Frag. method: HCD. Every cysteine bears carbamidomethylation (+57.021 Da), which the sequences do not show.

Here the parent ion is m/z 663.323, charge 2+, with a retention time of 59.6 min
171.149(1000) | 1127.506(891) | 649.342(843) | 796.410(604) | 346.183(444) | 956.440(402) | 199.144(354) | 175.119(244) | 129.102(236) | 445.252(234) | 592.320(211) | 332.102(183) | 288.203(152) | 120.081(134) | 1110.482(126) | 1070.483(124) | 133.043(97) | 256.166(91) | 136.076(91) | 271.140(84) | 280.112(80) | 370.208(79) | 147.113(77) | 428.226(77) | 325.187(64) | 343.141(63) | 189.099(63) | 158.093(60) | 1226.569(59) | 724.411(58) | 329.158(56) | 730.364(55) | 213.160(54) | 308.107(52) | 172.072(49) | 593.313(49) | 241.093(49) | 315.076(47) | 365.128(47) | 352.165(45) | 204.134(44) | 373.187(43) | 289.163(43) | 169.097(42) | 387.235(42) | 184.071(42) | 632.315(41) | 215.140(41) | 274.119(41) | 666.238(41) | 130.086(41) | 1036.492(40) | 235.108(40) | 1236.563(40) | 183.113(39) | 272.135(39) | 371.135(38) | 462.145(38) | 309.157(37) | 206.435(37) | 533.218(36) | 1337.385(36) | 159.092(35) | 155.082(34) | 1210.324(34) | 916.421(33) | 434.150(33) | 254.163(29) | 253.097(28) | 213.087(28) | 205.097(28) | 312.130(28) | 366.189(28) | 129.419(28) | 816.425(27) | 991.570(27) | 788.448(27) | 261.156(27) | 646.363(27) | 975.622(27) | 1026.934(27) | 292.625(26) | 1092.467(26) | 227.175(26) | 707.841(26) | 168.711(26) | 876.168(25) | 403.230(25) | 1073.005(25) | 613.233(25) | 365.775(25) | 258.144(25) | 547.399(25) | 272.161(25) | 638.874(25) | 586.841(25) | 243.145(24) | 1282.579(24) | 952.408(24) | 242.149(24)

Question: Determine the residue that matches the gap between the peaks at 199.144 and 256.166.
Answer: The spacing comes out at 57.022. That corresponds to glycine (G), residue mass 57.021.

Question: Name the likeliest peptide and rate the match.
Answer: VVGNCFGFVGNR
Estimated probability: 0.99

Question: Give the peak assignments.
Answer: imm F 120.081, imm C(cam) 133.043, y(1)-17 158.093, a(2) 171.149, int GN 172.072, y(1) 175.119, b(2) 199.144, int FG 205.097, b(3) 256.166, int VGN 271.140, y(2)-17 272.135, int CF-28 280.112, y(2) 289.163, int CF 308.107, y(3)-17 329.158, int GNC 332.102, y(3) 346.183, int FGF 352.165, int CFG 365.128, b(4) 370.208, y(4)-17 428.226, y(4) 445.252, y(5) 592.320, y(6)-17 632.315, y(6) 649.342, y(7) 796.410, y(8) 956.440, y(9) 1070.483, y(10)-17 1110.482, y(10) 1127.506, y(11) 1226.569

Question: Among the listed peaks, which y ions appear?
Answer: y1, y2, y3, y4, y5, y6, y7, y8, y9, y10 and y11.

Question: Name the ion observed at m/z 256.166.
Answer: Peak m/z 256.166 -> b(3): the first 3 residues (VVG), charge 1+.

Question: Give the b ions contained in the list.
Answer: b2, b3 and b4.